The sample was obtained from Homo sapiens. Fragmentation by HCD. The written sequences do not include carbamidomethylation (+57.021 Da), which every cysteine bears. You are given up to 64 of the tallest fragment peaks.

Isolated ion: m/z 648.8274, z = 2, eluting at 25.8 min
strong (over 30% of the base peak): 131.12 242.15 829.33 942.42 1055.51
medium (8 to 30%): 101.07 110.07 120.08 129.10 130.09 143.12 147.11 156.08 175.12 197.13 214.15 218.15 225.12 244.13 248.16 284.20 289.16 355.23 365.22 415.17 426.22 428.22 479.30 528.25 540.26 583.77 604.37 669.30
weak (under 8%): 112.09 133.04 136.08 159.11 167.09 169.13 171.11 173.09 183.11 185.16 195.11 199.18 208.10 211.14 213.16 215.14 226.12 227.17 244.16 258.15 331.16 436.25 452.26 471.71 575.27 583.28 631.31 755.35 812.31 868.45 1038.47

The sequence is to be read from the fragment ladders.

A neutral mass of 1295.640 Da follows from the precursor at m/z 648.8274 with charge 2+.

y series, C-terminal end first, starting from the mass of water plus a proton (19.018):
y1 175.12: +156.10 = R
y2 289.16: +114.04 = N
y3 426.22: +137.06 = H
y4 540.26: +114.04 = N
y5 669.30: +129.04 = E
y6 829.33: +160.03 = C(+57.02)
y7 942.42: +113.09 = L/I
y8 1055.51: +113.09 = L/I
Remaining mass between the last y ion and MH+: 241.14 = a gap, perhaps L/I + Q

Take a proton (1.007) as the start and read the b series from the N-terminus:
b2 242.15: +241.14 = a gap, perhaps L/I + Q
b3 355.23: +113.08 = L/I

Putting the steps together: [241.14]LLCENHNR. This is not a full sequence. I and L are not distinguished.

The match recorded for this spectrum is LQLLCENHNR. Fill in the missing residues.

241.14: LQ, 241.143 by calculation
Its calculated mass is 1295.640 Da, and the precursor gives 1295.640.

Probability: 99%
Peak annotations:
m/z 242.15: b2
m/z 829.33: y6
m/z 1055.51: y8
m/z 942.42: y7
m/z 355.23: b3
m/z 110.07: immonium H
m/z 175.12: y1
m/z 669.30: y5
m/z 225.12: b2-NH3
m/z 583.77: y9-NH3++
m/z 540.26: y4
m/z 415.17: y6++
m/z 289.16: y2
m/z 426.22: y3
m/z 101.07: immonium Q
m/z 214.15: a2
m/z 528.25: y8++
m/z 812.31: y6-NH3
m/z 133.04: immonium C(cam)
m/z 471.71: y7++
m/z 1038.47: y8-NH3
m/z 583.28: y9-H2O++
m/z 227.17: int(LL)
m/z 199.18: int(LL-CO)
m/z 112.09: immonium R-NH3